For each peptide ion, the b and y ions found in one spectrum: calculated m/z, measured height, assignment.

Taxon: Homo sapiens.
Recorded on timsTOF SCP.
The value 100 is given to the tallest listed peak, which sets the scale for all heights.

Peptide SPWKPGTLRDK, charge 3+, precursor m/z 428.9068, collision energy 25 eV
371.1714 38 b3
393.7271 59 y7++
457.7745 78 y8++
550.8142 63 y9++
599.3406 100 y10++
689.3940 49 y6
786.4468 58 y7
914.5418 46 y8

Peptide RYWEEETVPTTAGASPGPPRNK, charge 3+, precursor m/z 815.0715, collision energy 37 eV
383.2219 43 y7++
426.7379 39 y8++
490.7672 43 y10++
497.7169 42 b7++
611.3624 37 y5
635.2936 31 b4
675.8599 100 y14++
725.3940 83 y15++
760.8544 19 b13++
764.3362 21 b5
765.4366 74 y7
852.4686 42 y8
893.3788 31 b6
916.9261 38 b17++
923.5057 42 y9
980.5272 34 y10
994.4265 30 b7
1051.5643 42 y11
1093.4949 19 b8
1152.6119 23 y12
1291.5953 19 b10
1350.7124 32 y14

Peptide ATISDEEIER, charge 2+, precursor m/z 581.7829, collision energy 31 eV
286.1761 99 b3
373.2082 53 b4
488.2351 38 b5
546.2882 93 y4
675.3308 89 y5
790.3577 50 y6
877.3898 85 y7
990.4738 100 y8

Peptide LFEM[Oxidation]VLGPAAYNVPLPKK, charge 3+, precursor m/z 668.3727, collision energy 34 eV
261.1598 40 b2
372.2605 77 y3
390.2024 26 b3
479.7896 61 y8++
485.3446 21 y4
515.3082 100 y9++
537.2377 27 b4
582.3973 84 y5
599.3531 78 y11++
627.8639 74 y12++
636.3062 21 b5
681.4658 32 y6
684.4059 29 y13++
749.3902 25 b6
795.5087 36 y7
806.4117 38 b7
807.4578 39 y15++
871.9791 58 y16++
903.4645 19 b8
958.5720 43 y8
974.5016 29 b9
1029.6091 38 y9
1045.5387 26 b10
1197.6990 25 y11
1254.7205 20 y12

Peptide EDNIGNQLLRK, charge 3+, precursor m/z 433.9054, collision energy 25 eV
359.1198 76 b3
386.2454 7 y6++
414.7561 100 y7++
416.2980 64 y3
471.2982 83 y8++
472.2038 61 b4
529.3820 58 y4
585.8331 79 y10++
657.4406 62 y5
771.4835 53 y6
828.5050 27 y7
941.5891 41 y8

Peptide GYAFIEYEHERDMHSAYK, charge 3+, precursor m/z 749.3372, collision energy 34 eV
221.0921 45 b2
292.1292 92 b3
310.1761 35 y2
439.1976 55 b4
468.2453 26 y4
504.2400 42 y8++
552.2817 32 b5
605.3042 27 y5
637.2908 36 y10++
681.3243 22 b6
698.3200 46 b11++
701.8121 19 y11++
736.3447 12 y6
783.3437 49 y12++
844.3876 17 b7
847.8650 63 y13++
904.4070 17 y14++
968.9178 38 b16++
977.9412 100 y15++
1007.4727 25 y8
1013.4598 52 y16++

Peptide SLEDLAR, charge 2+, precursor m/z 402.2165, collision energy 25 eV
330.1660 56 b3
359.2401 72 y3
474.2671 87 y4
603.3097 100 y5
716.3937 40 y6

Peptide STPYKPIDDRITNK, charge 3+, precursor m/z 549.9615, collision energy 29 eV
373.7114 63 y6++
536.2933 66 y9++
600.3408 59 y10++
631.3886 55 y5
681.8724 71 y11++
730.3988 100 y12++
751.3859 81 b13++
861.4424 36 y7
1071.5793 37 y9

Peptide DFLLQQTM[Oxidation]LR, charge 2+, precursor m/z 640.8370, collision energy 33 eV
263.1026 81 b2
288.2030 24 y2
376.1867 46 b3
435.2384 19 y3
489.2708 37 b4
536.2861 45 y4
617.3293 17 b5
664.3447 61 y5
745.3879 15 b6
792.4033 100 y6
846.4356 20 b7
905.4873 64 y7
1018.5714 15 y8

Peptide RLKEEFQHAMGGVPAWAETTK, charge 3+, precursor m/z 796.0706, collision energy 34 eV
478.2508 64 y4
534.7829 58 b8++
635.8217 68 b10++
656.3726 38 b5
664.3324 84 b11++
692.8431 100 b12++
742.3774 57 b13++
826.4223 32 b15++
903.4570 60 y8
1116.5684 32 y11